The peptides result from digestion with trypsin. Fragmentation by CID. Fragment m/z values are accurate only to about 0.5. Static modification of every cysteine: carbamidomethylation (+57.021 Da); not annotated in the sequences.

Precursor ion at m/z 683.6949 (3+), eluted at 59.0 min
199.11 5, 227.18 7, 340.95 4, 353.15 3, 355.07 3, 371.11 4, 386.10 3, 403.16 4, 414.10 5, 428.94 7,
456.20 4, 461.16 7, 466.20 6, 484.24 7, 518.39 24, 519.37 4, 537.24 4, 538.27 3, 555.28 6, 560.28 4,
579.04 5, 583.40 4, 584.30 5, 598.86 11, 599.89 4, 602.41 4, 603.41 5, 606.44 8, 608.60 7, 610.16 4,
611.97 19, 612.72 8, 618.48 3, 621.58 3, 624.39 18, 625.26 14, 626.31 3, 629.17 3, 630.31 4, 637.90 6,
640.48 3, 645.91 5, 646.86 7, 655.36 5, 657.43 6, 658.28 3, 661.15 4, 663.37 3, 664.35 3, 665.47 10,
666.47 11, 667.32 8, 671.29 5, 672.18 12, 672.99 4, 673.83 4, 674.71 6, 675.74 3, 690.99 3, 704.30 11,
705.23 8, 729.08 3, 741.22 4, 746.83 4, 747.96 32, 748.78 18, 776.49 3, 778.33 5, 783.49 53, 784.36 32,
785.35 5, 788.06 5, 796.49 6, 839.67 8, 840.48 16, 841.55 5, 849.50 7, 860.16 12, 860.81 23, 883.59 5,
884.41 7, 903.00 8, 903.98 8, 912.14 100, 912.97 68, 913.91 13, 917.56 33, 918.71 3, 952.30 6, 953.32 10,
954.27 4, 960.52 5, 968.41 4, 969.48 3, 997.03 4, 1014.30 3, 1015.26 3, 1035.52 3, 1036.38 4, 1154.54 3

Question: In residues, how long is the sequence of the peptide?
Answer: A total of 19 residues.

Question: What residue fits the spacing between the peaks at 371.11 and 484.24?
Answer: For a gap of 113.13, the match is leucine or isoleucine (L/I), with residue mass 113.08.

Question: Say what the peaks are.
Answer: 1035.52: y9, 518.39: y9(2+), 747.96: y13(2+), 783.49: y14(2+) +A, 912.14: y17(2+) +GSL, 227.18: b2 +II, 371.11: b4 +GS, 484.24: b5 +L, 555.28: b6 +A, 903.00: y17-H2O(2+), 624.39: y11(2+) or b7-H2O

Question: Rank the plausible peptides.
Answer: IIGSLASCPDPDVVHEVLK (very high)

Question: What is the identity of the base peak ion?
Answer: m/z 912.14, ion y17(2+), the last 17 residues (GSLASCPDPDVVHEVLK), charge 2+.

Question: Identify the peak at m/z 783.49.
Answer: The ion y14(2+) gives the peak at m/z 783.49; it corresponds to the last 14 residues (ASCPDPDVVHEVLK), charge 2+.